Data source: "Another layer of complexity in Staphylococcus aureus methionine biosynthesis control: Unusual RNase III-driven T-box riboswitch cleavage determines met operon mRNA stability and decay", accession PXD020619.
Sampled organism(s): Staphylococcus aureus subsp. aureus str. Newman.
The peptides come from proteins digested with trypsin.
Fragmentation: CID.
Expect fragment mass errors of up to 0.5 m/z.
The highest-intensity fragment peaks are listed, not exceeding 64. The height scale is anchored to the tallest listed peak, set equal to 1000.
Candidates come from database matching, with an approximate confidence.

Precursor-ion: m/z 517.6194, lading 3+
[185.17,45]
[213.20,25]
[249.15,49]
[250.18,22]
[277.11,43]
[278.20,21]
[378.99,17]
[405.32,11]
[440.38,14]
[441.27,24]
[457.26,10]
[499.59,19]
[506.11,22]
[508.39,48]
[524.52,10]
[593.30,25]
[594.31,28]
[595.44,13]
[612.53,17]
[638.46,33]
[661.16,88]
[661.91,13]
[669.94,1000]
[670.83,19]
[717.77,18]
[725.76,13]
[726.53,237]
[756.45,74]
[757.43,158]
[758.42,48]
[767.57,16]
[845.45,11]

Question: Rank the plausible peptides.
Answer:
1. VIDKLTNENYTIK [0.99]

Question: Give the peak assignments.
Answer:
185.17,a2
213.20,b2
638.46,y5
661.16,y11-H2O++
669.94,y11++
726.53,y12++

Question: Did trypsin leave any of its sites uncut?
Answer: Count: 1. Location: after K4.